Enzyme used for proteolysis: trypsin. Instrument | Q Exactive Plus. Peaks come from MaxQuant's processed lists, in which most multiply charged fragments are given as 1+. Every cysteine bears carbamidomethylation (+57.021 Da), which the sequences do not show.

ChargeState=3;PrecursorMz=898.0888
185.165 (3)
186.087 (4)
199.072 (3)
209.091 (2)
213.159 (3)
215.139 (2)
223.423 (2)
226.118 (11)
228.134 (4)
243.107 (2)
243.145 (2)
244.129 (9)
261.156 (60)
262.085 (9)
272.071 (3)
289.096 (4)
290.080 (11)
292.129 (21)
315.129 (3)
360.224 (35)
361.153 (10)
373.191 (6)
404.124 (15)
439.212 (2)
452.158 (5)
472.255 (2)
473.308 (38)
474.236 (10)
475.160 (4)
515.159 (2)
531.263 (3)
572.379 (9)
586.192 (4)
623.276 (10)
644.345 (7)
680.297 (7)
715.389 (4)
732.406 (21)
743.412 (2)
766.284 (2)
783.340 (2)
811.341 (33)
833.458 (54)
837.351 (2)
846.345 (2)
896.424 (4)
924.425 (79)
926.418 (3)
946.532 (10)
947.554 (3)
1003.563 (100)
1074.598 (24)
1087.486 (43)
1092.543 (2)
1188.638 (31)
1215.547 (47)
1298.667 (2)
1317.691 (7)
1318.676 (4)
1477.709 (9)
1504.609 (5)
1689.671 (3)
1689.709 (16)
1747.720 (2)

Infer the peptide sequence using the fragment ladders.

Precursor m/z = 898.0888, charge = 3+, neutral mass = 2691.245 Da.

Beginning at water plus a proton (19.018), read the y ions from the C-terminus:
y2 261.156: +242.138 = a gap that fits E + L/I, or K + N (order open)
y3 360.224: +99.068 = V
y4 473.308: +113.084 = L/I
y5 572.379: +99.071 = V
y6 732.406: +160.027 = C(+57.02)
y7 833.458: +101.052 = T
y8 946.532: +113.074 = L/I
y9 1003.563: +57.031 = G
y10 1074.598: +71.035 = A
y11 1188.638: +114.040 = N
y12 1317.691: +129.053 = E
y13 1477.709: +160.018 = C(+57.02)
Gap between the last y ion and the whole peptide (MH+): 1214.54 = residues not identified by this step

b series | from N-terminus | start H+ (1.007):
b 623.276: +622.269 = residues not identified by this step
b 680.297: +57.021 = G
b 811.341: +131.044 = M
b 924.425: +113.084 = L/I
b 1087.486: +163.061 = Y
b 1215.547: +128.061 = Q
b 1504.609: +289.062 = a gap that fits C(+57.02) + E (order open)
b 1689.709: +185.100 = a gap that fits A + N, or G + K, or G + Q (order open)

Reading, N- to C-terminus: [622.269]GMLYQCENAGLTCVLV[242.138] (unresolved stretches are given as masses). L = Leu or Ile.

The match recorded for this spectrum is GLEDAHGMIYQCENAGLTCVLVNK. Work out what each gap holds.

- GLEDAH: calculated 622.271, observed 622.269
- NK: calculated 242.138, observed 242.138
Total: 2691.245 Da calculated, 2691.245 Da from the precursor.

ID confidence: 0.99
Annotated peaks: 261.156 -> y2 +NK, 360.224 -> y3 +V, 473.308 -> y4 +L, 572.379 -> y5 +V, 732.406 -> y6 +C, 833.458 -> y7 +T, 946.532 -> y8 +L, 1003.563 -> y9 +G, 1074.598 -> y10 +A, 1188.638 -> y11 +N, 1317.691 -> y12 +E, 1477.709 -> y13 +C, 623.276 -> b6, 680.297 -> b7 +G, 811.341 -> b8 +M, 924.425 -> b9 +I, 1087.486 -> b10 +Y, 1215.547 -> b11 +Q, 1504.609 -> b13 +CE, 1689.709 -> b15 +NA, 243.145 -> y2-H2O, 244.129 -> y2-NH3, 715.389 -> y6-NH3, 783.340 -> a8, 896.424 -> a9, 185.165 -> internal-VL-CO, 186.087 -> internal-NA, 213.159 -> internal-VL, 215.139 -> internal-LT, 243.107 -> internal-NAG, 262.085 -> internal-TC, 272.071 -> internal-CE-H2O, 289.096 -> internal-QC, 290.080 -> internal-CE, 292.129 -> internal-YQ, 315.129 -> internal-ENA, 361.153 -> internal-TCV, 373.191 -> internal-CVL, 404.124 -> internal-CEN, 439.212 -> internal-HGMI, 452.158 -> internal-YQC, 472.255 -> internal-CVLV, 474.236 -> internal-LTCV, 475.160 -> internal-CENA